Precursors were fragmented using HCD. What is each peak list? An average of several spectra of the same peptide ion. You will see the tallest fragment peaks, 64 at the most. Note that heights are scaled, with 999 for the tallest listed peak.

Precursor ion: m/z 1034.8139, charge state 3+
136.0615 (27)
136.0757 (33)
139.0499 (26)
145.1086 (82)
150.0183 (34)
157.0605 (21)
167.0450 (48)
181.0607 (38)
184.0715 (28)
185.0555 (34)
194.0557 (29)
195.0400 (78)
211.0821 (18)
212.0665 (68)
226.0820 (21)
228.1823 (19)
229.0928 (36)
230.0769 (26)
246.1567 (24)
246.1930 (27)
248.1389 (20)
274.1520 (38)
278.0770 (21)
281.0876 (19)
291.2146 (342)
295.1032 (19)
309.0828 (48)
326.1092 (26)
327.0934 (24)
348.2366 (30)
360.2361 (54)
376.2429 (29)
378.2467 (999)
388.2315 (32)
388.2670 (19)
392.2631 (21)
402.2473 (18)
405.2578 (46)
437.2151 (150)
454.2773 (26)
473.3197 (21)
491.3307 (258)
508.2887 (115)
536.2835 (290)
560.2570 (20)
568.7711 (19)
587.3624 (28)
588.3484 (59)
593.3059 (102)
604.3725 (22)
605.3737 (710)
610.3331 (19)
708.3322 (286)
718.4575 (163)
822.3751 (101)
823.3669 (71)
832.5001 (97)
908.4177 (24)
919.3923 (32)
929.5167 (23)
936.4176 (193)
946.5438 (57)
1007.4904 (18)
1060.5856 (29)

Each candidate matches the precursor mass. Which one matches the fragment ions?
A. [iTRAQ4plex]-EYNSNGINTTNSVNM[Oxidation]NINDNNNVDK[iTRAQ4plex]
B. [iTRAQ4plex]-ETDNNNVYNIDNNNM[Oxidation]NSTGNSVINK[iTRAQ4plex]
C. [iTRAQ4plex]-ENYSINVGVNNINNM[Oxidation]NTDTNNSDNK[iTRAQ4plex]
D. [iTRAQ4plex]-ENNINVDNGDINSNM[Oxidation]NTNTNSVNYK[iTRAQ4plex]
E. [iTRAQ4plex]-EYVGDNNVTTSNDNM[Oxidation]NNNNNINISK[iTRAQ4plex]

The answer is E, [iTRAQ4plex]-EYVGDNNVTTSNDNM[Oxidation]NNNNNINISK[iTRAQ4plex]. A count of matched b and y ions gives 3 for A, 3 for B, 4 for C, 3 for D and 15 for E.

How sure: 99%
Labelled peaks:
- 136.0757: immonium Y
- 145.1086: cleaved tag
- 229.0928: int. NN
- 230.0769: int. DN
- 246.1567: a1
- 274.1520: b1
- 291.2146: y1
- 360.2361: y2-H2O
- 378.2467: y2
- 437.2151: b2
- 473.3197: y3-H2O
- 491.3307: y3
- 508.2887: a3
- 536.2835: b3
- 587.3624: y4-H2O
- 588.3484: y4-NH3
- 593.3059: b4
- 605.3737: y4
- 708.3322: b5
- 718.4575: y5
- 822.3751: b6
- 823.3669: b6 13C
- 832.5001: y6
- 908.4177: a7
- 919.3923: b7-NH3
- 929.5167: y7-NH3
- 936.4176: b7
- 946.5438: y7
- 1060.5856: y8